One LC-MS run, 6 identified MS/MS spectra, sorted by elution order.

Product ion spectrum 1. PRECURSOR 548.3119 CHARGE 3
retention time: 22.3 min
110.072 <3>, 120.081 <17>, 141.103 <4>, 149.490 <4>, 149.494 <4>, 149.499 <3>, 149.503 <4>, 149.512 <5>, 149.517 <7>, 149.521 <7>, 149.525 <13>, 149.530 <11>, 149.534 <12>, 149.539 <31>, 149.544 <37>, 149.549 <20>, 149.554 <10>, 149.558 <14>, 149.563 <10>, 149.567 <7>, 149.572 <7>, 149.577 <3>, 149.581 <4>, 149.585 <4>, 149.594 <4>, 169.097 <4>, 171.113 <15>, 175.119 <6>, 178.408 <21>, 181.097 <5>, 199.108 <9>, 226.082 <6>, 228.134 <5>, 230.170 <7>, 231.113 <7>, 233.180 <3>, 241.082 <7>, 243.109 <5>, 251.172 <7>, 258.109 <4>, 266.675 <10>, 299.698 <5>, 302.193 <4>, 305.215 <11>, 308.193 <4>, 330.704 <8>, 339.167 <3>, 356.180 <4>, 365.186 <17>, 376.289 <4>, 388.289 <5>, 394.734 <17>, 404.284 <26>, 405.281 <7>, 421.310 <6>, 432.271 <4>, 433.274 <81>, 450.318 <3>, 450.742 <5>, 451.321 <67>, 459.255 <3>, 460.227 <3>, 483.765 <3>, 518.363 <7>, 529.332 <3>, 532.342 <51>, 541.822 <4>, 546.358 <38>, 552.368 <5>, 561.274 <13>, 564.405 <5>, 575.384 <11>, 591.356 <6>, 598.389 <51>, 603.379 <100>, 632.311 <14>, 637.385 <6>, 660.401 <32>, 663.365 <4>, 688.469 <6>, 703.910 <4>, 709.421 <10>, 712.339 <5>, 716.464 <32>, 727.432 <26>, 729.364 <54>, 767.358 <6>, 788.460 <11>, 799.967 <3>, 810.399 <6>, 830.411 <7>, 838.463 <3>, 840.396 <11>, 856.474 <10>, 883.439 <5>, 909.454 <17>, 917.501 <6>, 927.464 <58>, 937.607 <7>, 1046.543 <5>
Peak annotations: 175.12: y1; 460.23: y4; 561.27: y5; 632.31: y6; 729.36: y7; 365.19: y7^2; 830.41: y8; 927.46: y9; 404.28: b1; 532.34: b2; 603.38: b3; 716.46: b4; 712.34: y7-NH3; 356.18: y7-H2O^2; 909.45: y9-H2O; 376.29: a1; 575.38: a3; 688.47: a4; 305.22: tag ion
Putative IDs: {"[+304.2071]-VQALPTPATNGNR": "99%"}
Molecular formula: C64[13C]7H120N20[15N]2O22
Error: +0.9 ppm
From protein: Kinesin-like protein KIF21A (KIF21A, Q7Z4S6)
Protein positions: 889-901

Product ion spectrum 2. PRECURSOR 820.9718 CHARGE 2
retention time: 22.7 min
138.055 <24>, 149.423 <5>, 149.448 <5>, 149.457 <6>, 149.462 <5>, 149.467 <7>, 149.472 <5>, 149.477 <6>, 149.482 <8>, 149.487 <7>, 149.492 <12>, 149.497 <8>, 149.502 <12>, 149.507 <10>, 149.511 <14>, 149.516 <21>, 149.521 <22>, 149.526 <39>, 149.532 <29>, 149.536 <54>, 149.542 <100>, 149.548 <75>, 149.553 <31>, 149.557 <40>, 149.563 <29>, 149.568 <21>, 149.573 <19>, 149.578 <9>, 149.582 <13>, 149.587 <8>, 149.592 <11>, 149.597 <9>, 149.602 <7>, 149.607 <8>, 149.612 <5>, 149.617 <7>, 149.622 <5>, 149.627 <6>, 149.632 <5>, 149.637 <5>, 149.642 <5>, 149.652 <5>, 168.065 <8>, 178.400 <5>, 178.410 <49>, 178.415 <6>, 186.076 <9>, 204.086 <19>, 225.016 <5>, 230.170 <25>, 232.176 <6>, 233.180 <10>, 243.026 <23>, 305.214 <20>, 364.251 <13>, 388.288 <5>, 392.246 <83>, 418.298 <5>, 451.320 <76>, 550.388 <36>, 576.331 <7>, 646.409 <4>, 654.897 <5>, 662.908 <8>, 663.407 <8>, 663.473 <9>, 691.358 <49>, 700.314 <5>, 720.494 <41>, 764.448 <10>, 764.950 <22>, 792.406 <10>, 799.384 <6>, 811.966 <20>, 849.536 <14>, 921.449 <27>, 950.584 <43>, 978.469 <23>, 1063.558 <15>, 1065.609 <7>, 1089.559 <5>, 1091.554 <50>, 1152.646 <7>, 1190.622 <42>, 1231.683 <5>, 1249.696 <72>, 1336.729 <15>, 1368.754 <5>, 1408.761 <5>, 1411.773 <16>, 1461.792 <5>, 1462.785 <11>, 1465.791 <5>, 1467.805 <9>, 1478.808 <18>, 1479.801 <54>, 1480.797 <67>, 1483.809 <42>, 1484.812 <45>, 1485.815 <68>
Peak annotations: 451.32: y1; 550.39: y2; 663.47: y3; 720.49: y4; 849.54: y5; 950.58: y6; 1065.61: y7; 1152.65: y8; 1249.70: y9; 392.25: b1; 576.33: b3; 691.36: b4; 792.41: b5; 921.45: b6; 978.47: b7; 1091.55: b8; 1190.62: b9; 1231.68: y9-H2O; 364.25: a1; 1063.56: a8; 811.97: precursor-H2O^2; 305.21: tag ion
Putative IDs: {"[+304.2071]-SPSDTEGLVK[+304.2071]": "99%"}
Molecular formula: C59[13C]14H123N13[15N]4O24
Error: +0.8 ppm
From protein: Myelin protein zero-like protein 1 (MPZL1, O95297)
Protein positions: 219-228

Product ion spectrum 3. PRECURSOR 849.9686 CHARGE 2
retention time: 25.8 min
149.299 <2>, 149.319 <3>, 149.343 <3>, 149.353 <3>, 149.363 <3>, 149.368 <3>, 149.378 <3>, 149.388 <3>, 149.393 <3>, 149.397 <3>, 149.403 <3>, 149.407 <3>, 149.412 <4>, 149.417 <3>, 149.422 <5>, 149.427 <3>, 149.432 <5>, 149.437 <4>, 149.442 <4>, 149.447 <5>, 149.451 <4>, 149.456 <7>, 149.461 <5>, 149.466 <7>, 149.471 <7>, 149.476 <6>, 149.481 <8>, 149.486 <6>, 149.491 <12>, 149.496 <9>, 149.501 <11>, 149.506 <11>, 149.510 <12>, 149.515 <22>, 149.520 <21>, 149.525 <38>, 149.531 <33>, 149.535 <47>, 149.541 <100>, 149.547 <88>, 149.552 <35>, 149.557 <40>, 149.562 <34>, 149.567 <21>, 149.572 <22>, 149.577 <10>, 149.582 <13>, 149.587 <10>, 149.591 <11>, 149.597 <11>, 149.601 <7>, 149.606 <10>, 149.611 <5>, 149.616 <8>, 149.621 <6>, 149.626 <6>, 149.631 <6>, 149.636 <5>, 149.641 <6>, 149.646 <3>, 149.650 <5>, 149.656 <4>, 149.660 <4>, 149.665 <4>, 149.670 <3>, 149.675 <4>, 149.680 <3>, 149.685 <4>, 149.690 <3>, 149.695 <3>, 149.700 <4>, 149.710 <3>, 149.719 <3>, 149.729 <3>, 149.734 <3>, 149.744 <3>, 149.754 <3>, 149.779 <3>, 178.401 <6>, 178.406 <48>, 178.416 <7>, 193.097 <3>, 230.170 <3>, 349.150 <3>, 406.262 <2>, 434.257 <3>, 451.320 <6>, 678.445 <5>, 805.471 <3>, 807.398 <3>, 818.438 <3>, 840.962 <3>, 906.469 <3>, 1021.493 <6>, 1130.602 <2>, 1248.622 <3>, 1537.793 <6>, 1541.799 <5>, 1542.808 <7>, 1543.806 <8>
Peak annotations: 451.32: y1; 678.45: y3; 434.26: b1; 807.40: b4; 906.47: b5; 1021.49: b6; 1248.62: b8; 406.26: a1; 840.96: precursor-H2O^2
Putative IDs: {"[+304.2071]-ENC[+57.0215]VVDNIK[+304.2071]": "90%"}
Molecular formula: C60[13C]14H125N15[15N]4O23S
Error: -2.4 ppm
From protein: DNA-directed RNA polymerase I subunit RPA2 (POLR1B, Q9H9Y6)
Protein positions: 845-853

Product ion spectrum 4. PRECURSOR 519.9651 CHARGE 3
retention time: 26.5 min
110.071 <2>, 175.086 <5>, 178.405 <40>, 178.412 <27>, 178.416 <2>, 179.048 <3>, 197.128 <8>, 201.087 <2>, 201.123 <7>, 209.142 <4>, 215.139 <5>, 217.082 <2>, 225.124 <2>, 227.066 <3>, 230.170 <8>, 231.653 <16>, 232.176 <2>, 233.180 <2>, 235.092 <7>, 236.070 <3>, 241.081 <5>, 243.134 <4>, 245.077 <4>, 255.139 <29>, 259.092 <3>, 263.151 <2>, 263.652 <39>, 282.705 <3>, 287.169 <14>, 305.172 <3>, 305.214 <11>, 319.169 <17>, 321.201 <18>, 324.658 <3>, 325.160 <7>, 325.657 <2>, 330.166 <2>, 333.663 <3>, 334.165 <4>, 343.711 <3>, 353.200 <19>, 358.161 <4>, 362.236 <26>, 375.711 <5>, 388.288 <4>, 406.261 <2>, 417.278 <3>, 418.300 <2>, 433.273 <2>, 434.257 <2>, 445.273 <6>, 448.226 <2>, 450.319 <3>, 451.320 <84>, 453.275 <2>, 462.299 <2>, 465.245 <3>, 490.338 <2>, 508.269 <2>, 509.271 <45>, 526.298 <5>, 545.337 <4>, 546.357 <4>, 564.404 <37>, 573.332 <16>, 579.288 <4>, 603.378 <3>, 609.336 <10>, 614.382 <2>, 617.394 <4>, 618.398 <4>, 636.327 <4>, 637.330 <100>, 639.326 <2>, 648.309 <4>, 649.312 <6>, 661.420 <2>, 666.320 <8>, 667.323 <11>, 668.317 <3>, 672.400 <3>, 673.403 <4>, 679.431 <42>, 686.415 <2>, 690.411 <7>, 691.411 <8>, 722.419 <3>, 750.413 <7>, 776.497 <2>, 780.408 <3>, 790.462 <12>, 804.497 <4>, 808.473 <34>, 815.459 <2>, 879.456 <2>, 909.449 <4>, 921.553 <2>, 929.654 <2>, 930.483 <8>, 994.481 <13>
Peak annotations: 451.32: y1; 564.40: y2; 282.71: y2^2; 679.43: y3; 808.47: y4; 921.55: y5; 362.24: b1; 509.27: b2; 637.33: b3; 750.41: b4; 879.46: b5; 994.48: b6; 661.42: y3-H2O; 790.46: y4-H2O; 445.27: b2-CH4SO; 573.33: b3-CH4SO; 686.42: b4-CH4SO; 815.46: b5-CH4SO; 930.48: b6-CH4SO; 609.34: a3; 722.42: a4; 215.14: LE-CO internal; 217.08: ED-CO internal; 225.12: LE-H2O internal; 227.07: ED-H2O internal; 243.13: LE internal; 245.08: ED internal; 358.16: LED internal; 305.21: tag ion
Putative IDs: {"[+304.2071]-GM[+15.9949]QLEDLK[+304.2071]": "99%"}
Molecular formula: C55[13C]14H118N12[15N]4O21S
Error: +0.3 ppm
From protein: NF-kappa-B essential modulator (IKBKG, Q9Y6K9)
Protein positions: 257-264

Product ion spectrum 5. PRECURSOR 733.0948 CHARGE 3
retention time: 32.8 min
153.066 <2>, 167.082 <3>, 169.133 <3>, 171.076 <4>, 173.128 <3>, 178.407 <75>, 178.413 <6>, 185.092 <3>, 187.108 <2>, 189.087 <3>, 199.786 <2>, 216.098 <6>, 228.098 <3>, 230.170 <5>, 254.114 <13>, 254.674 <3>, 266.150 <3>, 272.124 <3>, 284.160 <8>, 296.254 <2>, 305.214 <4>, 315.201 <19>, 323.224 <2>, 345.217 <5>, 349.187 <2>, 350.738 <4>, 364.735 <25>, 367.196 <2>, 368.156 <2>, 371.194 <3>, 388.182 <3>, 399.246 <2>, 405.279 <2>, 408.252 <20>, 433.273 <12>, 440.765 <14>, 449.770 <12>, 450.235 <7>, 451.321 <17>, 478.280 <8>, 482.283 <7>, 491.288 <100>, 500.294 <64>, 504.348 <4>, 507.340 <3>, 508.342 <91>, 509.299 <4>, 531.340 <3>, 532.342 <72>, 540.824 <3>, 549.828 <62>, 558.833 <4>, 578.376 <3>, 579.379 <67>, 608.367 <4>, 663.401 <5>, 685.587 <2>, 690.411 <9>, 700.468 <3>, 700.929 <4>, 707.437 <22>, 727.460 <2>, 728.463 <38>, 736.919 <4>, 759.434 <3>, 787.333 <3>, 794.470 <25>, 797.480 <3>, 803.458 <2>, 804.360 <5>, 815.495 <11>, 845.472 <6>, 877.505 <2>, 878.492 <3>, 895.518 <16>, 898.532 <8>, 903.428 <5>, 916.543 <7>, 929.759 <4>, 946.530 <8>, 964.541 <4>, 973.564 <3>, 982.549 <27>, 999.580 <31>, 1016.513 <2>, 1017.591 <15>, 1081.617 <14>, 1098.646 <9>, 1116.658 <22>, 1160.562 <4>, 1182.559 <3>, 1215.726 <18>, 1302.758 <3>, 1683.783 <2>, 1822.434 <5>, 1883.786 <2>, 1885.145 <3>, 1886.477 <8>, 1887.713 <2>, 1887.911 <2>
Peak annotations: 451.32: y1; 508.34: y2; 254.67: y2^2; 579.38: y3; 707.44: y4; 794.47: y5; 895.52: y6; 982.55: y7; 1081.62: y8; 433.27: b1; 532.34: b2; 728.46: b4; 815.50: b5; 916.54: b6; 1017.59: b7; 1116.66: b8; 1215.73: b9; 1302.76: b10; 690.41: y4-NH3; 877.51: y6-H2O; 878.49: y6-NH3; 964.54: y7-H2O; 797.48: b5-H2O; 898.53: b6-H2O; 999.58: b7-H2O; 1098.65: b8-H2O; 405.28: a1; 504.35: a2; 700.47: a4; 171.08: ST-H2O internal; 187.11: VS internal; 189.09: ST internal; 216.10: SQ internal; 266.15: PVS-H2O internal; 284.16: PVS internal; 388.18: TSQA internal; 305.21: tag ion
Putative IDs: {"[+304.2071]-QVPVSTTVVSTSQAGK[+304.2071]": "99%"}
Molecular formula: C83[13C]14H167N21[15N]4O31
Error: +0.7 ppm
From protein: Nuclear factor related to kappa-B-binding protein (NFRKB, Q6P4R8)
Protein positions: 1164-1179

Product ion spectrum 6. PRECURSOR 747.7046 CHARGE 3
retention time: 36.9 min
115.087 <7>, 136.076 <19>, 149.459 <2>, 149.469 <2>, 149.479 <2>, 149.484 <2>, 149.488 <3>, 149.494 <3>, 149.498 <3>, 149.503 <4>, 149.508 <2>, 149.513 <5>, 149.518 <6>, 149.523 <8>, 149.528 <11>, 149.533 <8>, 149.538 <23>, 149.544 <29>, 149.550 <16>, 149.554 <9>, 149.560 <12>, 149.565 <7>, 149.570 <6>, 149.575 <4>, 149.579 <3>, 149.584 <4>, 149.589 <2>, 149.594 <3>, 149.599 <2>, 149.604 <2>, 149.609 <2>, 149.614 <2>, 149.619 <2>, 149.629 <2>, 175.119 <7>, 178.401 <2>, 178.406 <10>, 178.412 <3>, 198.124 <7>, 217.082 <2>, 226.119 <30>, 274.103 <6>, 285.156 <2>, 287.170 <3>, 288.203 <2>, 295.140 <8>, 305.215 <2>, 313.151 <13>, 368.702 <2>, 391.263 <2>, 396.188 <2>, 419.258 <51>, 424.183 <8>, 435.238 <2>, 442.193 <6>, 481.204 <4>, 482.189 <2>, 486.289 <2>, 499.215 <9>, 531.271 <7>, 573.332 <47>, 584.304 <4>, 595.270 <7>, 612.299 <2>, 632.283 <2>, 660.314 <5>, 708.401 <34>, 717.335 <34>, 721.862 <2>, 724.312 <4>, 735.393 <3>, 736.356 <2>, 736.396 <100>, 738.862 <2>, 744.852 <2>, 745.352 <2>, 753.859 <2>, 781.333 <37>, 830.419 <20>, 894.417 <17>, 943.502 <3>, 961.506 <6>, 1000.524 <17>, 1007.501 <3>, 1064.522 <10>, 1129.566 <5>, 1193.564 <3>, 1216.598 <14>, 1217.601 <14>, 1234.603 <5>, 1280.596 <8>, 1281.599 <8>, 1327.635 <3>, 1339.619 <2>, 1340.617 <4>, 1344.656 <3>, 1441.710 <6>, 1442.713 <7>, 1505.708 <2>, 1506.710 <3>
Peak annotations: 175.12: y1; 288.20: y2; 435.24: y3; 595.27: y4; 724.31: y5; 781.33: y6; 894.42: y7; 1007.50: y8; 1064.52: y9; 1193.56: y10; 1280.60: y11; 1505.71: y13; 419.26: b1; 573.33: b3; 736.40: b4; 961.51: b6; 1234.60: b9; 531.27: y4-CH4SO; 660.31: y5-CH4SO; 717.34: y6-CH4SO; 830.42: y7-CH4SO; 1000.52: y9-CH4SO; 1129.57: y10-CH4SO; 632.28: y11-NH3^2; 1344.66: y12-CH4SO; 1441.71: y13-CH4SO; 744.85: y13-NH3^2; 943.50: b6-H2O; 1216.60: b9-H2O; 391.26: a1; 708.40: a4; 198.12: PQ-CO internal; 217.08: SE internal; 226.12: PQ internal; 274.10: SEG internal; 295.14: PQS-H2O internal; 313.15: PQS internal; 442.19: PQSE internal; 499.22: PQSEG internal; 612.30: PQSEGL internal; 136.08: immonium Y; 305.22: tag ion; 745.35: y13-NH3^2 isotope; 1217.60: b9-H2O isotope; 1281.60: y11 isotope; 1442.71: y13-CH4SO isotope; 1506.71: y13 isotope
Putative IDs: {"[+304.2071]-NPGYPQSEGLLGEC[+57.0215]M[+15.9949]IR": "99%"}
Molecular formula: C89[13C]7H154N24[15N]2O31S2
Error: +1.3 ppm
From protein: Endophilin-A2 (SH3GL1, Q99961)
Protein positions: 83-99

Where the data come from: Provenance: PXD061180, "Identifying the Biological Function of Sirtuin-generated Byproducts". The sample under study is from Homo sapiens. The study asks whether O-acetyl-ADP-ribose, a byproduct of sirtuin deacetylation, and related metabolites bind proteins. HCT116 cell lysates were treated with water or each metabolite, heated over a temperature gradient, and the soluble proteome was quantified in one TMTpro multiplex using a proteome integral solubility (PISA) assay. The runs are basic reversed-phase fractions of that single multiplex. Conditions of this sample: strain: HCT116; material: cell lysate; extract: soluble fraction after 48-58 °C heat gradient; multiplexed treatments: water control, O-acetyl-ADP-ribose, ADP-ribose, nicotinamide, NAD, AMP (1 mM each). The digesting enzyme was trypsin. Fragmentation was carried out by HCD, with Orbitrap Fusion Lumos as the instrument.